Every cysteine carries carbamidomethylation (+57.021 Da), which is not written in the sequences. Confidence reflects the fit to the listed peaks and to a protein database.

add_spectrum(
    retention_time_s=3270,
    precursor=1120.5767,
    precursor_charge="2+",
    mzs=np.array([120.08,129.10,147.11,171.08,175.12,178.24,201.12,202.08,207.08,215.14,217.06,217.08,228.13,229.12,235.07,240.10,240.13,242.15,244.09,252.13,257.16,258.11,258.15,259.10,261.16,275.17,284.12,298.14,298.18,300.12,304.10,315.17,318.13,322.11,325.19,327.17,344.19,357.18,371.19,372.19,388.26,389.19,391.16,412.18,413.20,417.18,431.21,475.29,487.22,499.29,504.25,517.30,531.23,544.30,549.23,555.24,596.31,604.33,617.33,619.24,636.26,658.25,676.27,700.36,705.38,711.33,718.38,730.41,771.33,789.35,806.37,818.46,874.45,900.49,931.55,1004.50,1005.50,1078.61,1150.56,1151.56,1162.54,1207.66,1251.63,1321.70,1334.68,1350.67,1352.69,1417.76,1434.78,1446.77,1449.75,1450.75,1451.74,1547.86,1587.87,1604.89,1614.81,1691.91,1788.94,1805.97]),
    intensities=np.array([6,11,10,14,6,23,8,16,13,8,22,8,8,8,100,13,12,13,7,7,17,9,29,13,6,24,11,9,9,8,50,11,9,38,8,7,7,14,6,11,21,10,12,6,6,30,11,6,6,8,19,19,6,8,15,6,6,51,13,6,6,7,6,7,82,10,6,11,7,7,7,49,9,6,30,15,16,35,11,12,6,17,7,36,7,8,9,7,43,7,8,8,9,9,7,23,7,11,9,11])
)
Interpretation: M(+15.99)SSLNSGIINEFLLTSELQK
Confidence: 99%
Modifications: oxidation on M1 | Formula: C97H162N24O34S | Precursor mass error: -0.8 ppm | Bonds covered: 18 of 19 | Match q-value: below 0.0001
Fragment annotation: imm(F) at 120.08; y(1)-H2O at 129.10; y(1) at 147.11; b(2)-CH4SO at 171.08; int. SL at 201.12; int. NS at 202.08; a(2) at 207.08; int. LT at 215.14; b(2)-H2O at 217.06; int. SE at 217.08; int. LN at 228.13; b(2) at 235.07; int. LQ at 242.15; int. NE at 244.09; y(2)-H2O at 257.16; b(3)-CH4SO at 258.11; y(2)-NH3 at 258.15; int. NSG at 259.10; int. FL at 261.16; y(2) at 275.17; int. TSE-H2O at 300.12; b(3)-H2O at 304.10; int. SLN at 315.17; int. TSE at 318.13; b(3) at 322.11; int. INE at 357.18; b(4)-CH4SO at 371.19; int. LNSG at 372.19; y(3) at 388.26; int. NEF at 391.16; b(4)-H2O at 417.18; int. LTSE at 431.21; int. FLLT at 475.29; y(4)-H2O at 499.29; int. INEF at 504.25; y(4) at 517.30; b(5)-H2O at 531.23; b(5) at 549.23; y(5) at 604.33; b(6)-NH3 at 619.24; b(6) at 636.26; b(7)-NH3 at 676.27; y(6) at 705.38; b(8)-NH3 at 789.35; b(8) at 806.37; y(7) at 818.46; y(8) at 931.55; y(9) at 1078.61; b(11) at 1162.54; y(10) at 1207.66; y(11) at 1321.70; y(12)-NH3 at 1417.76; y(12) at 1434.78; y(13) at 1547.86; y(14)-NH3 at 1587.87; y(14) at 1604.89; y(16)-NH3 at 1788.94; y(16) at 1805.97

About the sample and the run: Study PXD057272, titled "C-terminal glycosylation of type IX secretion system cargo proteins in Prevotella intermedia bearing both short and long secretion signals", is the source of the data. This sample is of Prevotella intermedia ATCC 25611 = DSM 20706 origin. Recorded for this sample: strain: ATCC 25611; medium: brain-heart infusion and tryptic soy broth with hemin, vitamin K and cysteine; time: 24 h growth. The protease used was trypsin. Spectra from Orbitrap Fusion Lumos.